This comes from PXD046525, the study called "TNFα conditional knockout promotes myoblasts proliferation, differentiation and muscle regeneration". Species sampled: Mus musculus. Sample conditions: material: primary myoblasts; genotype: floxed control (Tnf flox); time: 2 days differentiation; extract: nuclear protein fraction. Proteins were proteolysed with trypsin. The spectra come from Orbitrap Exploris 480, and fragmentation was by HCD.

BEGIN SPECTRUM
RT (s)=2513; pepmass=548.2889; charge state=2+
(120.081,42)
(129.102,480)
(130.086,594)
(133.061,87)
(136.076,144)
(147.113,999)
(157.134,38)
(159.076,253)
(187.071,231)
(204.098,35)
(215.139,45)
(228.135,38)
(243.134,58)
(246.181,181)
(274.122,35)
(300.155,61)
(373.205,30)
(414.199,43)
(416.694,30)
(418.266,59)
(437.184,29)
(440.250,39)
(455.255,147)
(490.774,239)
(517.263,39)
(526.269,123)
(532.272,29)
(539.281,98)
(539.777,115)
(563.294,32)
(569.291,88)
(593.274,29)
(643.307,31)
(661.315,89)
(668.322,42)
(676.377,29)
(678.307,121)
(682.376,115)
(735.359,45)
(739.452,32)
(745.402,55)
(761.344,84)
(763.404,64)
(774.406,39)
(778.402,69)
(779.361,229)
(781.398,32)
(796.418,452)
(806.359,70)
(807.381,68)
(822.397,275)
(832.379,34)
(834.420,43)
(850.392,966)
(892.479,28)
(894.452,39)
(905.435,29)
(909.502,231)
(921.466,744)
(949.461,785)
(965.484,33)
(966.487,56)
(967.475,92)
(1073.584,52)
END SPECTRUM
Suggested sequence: DALNIETAVK + a sodium ion in place of a proton (+21.982 Da) (site open) [probable]
Protein: Annexin A2 (Anxa2, P07356) | Measured neutral mass: 1094.563 Da
Interpreted peaks: 147.113 y1, 246.181 y2, 418.266 y4, 569.291 y5, 682.376 y6, 796.418 y7, 909.502 y8, 455.255 y8^2+, 490.774 y9^2+, 187.071 b2, 300.155 b3, 414.199 b4, 678.307 b6, 779.361 b7, 850.392 b8, 949.461 b9, 129.102 y1-H2O, 130.086 y1-NH3, 778.402 y7-H2O, 892.479 y8-NH3, 761.344 b7-H2O, 832.379 b8-H2O, 159.076 a2, 822.397 a8, 921.466 a9, 539.281 parent-H2O^2+, 539.777 parent-NH3^2+, 228.135 internal LN